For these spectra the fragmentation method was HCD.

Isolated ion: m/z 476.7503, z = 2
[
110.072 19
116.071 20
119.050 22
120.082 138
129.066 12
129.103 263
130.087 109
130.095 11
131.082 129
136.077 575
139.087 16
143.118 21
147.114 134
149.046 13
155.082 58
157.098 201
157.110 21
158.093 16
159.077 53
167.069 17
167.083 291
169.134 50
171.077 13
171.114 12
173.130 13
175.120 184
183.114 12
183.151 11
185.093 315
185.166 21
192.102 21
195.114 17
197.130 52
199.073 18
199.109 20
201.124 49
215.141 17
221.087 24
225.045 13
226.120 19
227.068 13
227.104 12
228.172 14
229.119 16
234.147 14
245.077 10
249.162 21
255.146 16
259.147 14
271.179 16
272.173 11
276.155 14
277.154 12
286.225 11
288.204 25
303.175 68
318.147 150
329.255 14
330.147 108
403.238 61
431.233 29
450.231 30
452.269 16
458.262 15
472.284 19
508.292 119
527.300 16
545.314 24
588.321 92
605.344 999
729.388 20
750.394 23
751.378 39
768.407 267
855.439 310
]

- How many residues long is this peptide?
  Peptide length = 8 residues.

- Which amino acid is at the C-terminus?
  Arginine, written R.

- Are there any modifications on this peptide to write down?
  No reportable modification.

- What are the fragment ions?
  175.12 = y1 +R; 288.20 = y2 +L; 508.29 = y4 +GY; 605.34 = y5 +P; 303.18 = y5(2+); 768.41 = y6 +Y; 855.44 = y7 +S; 185.09 = b2 +PS; 157.11 = y1-18; 158.09 = y1-17; 271.18 = y2-17; 588.32 = y5-17; 751.38 = y6-17; 167.08 = b2-18; 330.15 = b3-18; 157.10 = a2; 155.08 = internal PG; 249.16 = internal YL-28; 277.15 = internal YL; 318.15 = internal YPG; 431.23 = internal PGYL; 136.08 = imm(Y)

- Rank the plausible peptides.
  PSYPGYLR - firm

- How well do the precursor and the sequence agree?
  The m/z calculates to 476.7480, so the error is +4.9 ppm.

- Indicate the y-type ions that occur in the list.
  y1, y2, y4, y5, y6 and y7.

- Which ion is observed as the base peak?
  m/z 605.344 is identified as y5, representing the last 5 residues (PGYLR), charge 1+.

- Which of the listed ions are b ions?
  b2.